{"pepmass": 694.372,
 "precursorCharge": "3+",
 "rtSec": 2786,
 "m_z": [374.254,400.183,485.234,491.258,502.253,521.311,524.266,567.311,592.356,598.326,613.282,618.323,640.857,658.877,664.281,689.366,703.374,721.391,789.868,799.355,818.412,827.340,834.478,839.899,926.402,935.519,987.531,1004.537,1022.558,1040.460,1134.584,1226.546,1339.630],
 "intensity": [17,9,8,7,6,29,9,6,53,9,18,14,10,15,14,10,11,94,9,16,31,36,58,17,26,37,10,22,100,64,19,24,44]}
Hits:
1. GYLGQVAELQSTLEAFQVK - 0.99
Molecular formula: C94H149N23O30; Theoretical neutral mass: 2080.0841 Da; Explained intensity: 54%; Observed mass: 2080.094 Da
Peak annotations: 521.311 is y4; 592.356 is y5; 618.323 is b6; 689.366 is b7; 703.374 is y6-H2O; 721.391 is y6; 818.412 is b8; 834.478 is y7; 935.519 is y8; 1004.537 is y9-H2O; 1022.558 is y9

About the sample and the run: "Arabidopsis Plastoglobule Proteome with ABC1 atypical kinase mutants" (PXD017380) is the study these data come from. The analysed material came from Arabidopsis thaliana. Sample conditions: strain: Col-0; time: 2.5 weeks growth; medium: soil, 16 hour photoperiod. The protease here was trypsin. Mass spectrometer used: Q Exactive.